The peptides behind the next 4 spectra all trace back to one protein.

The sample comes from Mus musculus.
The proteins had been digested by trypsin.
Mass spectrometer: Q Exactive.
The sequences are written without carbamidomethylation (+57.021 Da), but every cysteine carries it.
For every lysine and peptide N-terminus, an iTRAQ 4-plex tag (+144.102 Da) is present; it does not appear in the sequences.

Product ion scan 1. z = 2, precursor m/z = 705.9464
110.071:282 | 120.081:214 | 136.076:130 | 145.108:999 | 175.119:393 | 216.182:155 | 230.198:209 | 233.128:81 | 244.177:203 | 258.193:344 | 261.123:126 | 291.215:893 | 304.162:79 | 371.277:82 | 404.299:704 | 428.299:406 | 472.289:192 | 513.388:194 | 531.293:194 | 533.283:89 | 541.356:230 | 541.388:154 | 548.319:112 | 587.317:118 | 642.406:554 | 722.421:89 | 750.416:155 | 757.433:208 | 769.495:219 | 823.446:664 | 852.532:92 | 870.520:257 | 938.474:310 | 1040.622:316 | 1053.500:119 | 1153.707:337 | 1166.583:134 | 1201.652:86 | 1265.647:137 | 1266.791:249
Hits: {"ILGLLDTHLK": "99%"}
Explained peaks:
imm(H): 110.07
whole tag: 145.11
a1+: 230.20
b1+: 258.19
y1+: 291.22
b2+: 371.28
y2+: 404.30
b3+: 428.30
a4+: 513.39
y3+: 541.36
b4+: 541.39
y4+: 642.41
y5+: 757.43
b6+: 769.50
b7-H2O+: 852.53
y6+: 870.52
y8+: 1040.62
y9+: 1153.71

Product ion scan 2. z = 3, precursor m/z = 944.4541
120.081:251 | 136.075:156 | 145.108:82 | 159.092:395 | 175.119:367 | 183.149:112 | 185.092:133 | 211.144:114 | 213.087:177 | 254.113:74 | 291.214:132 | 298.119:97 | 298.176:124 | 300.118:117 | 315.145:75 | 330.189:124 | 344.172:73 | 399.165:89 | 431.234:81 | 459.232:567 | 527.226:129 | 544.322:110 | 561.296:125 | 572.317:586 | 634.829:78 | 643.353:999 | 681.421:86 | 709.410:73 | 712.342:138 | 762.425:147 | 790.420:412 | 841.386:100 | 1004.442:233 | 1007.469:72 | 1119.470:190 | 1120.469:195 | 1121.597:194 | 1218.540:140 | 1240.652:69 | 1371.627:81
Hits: {"GQELAFPLSPDWQVDYESYTWR": "99%"}
Explained peaks:
imm(F): 120.08
imm(Y): 136.08
whole tag: 145.11
imm(W): 159.09
y1+: 175.12
PL-CO internal: 183.15
SP internal: 185.09
PL internal: 211.14
PD internal: 213.09
PLS internal: 298.18
SPD internal: 300.12
WQ internal: 315.15
b2+: 330.19
y2-NH3+: 344.17
PDW internal: 399.17
a3+: 431.23
b3+: 459.23
PDWQ internal: 527.23
a4+: 544.32
b4+: 572.32
b5+: 643.35
y5+: 712.34
a6+: 762.43
b6+: 790.42
y6+: 841.39
y7+: 1004.44
y8+: 1119.47
y8+ 13C: 1120.47
y9+: 1218.54

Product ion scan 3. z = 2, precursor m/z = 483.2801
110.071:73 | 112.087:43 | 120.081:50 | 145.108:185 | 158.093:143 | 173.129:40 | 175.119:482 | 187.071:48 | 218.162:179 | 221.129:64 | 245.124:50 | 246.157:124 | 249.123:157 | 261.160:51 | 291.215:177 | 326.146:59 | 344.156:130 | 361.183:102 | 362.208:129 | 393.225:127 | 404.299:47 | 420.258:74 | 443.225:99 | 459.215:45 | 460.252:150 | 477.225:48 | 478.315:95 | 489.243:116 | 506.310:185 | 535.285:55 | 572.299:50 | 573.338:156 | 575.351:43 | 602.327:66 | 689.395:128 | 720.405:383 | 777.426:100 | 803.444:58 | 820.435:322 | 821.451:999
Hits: {"TFLVGER": "99%"}
Explained peaks:
imm(R-NH3): 112.09
imm(F): 120.08
whole tag: 145.11
y1-NH3+: 158.09
y1+: 175.12
GE internal: 187.07
a1+: 218.16
b1+: 246.16
FL internal: 261.16
y3-NH3+: 344.16
y3+: 361.18
b2+: 393.23
y4-NH3+: 443.23
y4+: 460.25
a3+: 478.32
b3+: 506.31
y5+: 573.34
y6+: 720.41

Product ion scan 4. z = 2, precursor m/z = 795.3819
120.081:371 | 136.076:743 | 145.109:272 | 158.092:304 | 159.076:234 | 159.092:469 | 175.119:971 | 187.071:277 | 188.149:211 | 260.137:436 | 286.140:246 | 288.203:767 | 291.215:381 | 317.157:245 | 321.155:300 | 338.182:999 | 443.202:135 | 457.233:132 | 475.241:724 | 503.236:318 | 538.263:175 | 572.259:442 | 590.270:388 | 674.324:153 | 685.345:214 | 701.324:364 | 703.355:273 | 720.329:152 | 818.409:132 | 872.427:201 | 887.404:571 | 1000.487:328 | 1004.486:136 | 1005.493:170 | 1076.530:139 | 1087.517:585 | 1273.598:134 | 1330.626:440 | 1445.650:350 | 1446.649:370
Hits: {"DGWSLWYAEYR": "99%"}
Explained peaks:
imm(Y): 136.08
whole tag: 145.11
y1-NH3+: 158.09
imm(W): 159.09
y1+: 175.12
b1+: 260.14
b2+: 317.16
y2-NH3+: 321.16
y2+: 338.18
a3+: 475.24
b3+: 503.24
y4+: 538.26
b4-H2O+: 572.26
b4+: 590.27
b5-H2O+: 685.35
y5+: 701.32
b5+: 703.36
y6+: 887.40
y7+: 1000.49
y8+: 1087.52
y9+: 1273.60
y10+: 1330.63

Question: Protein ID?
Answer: Elongation factor 1-gamma (Eef1g, Q9D8N0).

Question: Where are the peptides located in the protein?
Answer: ILGLLDTHLK (138-147), TFLVGER (150-156), DGWSLWYAEYR (317-327), GQELAFPLSPDWQVDYESYTWR (379-400).

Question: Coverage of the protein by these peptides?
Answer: The coverage comes to 50 of 437 residues, or 11%.